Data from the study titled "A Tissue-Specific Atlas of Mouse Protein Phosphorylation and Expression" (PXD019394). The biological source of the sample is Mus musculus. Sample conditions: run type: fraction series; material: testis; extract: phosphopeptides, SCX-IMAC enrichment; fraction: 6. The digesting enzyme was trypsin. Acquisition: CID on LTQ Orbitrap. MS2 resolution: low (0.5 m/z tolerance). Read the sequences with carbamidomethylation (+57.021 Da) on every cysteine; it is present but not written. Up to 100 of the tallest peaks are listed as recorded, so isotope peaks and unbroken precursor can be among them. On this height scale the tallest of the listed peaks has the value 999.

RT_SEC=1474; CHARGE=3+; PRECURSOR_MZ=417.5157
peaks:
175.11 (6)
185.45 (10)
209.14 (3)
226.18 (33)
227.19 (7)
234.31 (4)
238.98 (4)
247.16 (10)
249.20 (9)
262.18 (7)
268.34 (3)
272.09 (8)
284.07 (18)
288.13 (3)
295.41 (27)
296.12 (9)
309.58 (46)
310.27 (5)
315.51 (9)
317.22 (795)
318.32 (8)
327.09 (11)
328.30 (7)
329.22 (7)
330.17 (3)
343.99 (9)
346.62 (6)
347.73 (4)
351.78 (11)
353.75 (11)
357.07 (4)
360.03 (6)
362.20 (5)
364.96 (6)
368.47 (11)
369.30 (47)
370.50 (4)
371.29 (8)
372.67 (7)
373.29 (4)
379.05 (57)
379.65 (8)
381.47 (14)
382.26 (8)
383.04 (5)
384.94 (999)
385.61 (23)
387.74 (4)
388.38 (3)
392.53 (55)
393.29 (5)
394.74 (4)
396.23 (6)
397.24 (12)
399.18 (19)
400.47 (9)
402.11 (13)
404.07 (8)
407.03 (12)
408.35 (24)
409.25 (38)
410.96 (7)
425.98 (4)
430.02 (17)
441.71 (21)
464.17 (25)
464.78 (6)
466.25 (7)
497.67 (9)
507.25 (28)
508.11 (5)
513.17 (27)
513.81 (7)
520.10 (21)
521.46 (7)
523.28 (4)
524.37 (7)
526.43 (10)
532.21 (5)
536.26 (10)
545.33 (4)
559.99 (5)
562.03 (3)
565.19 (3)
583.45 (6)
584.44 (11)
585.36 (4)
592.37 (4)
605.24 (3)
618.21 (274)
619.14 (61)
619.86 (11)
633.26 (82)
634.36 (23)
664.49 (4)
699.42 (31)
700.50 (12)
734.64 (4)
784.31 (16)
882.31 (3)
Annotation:
384.94: prec-H3PO4+++
317.22: y5++
618.21: b5
633.26: y5
619.14: b5 isotope
369.30: y3
226.18: b2
464.17: y8-H3PO4++
634.36: y5 isotope
370.50: y3 isotope
Peptide: KPS[Phospho]PQPS[Phospho]PPR - very strong, 99%
PTMs: phosphorylation on S3 and phosphorylation on S7
Bonds covered: 3 of 9
Protein match: Cyclin-K (Ccnk, O88874)
Position in protein: 323-332
Precursor neutral mass: 1249.525 Da
Stretches of unproven order: K1-P2, S3-Q5, P6-S7, P8-R10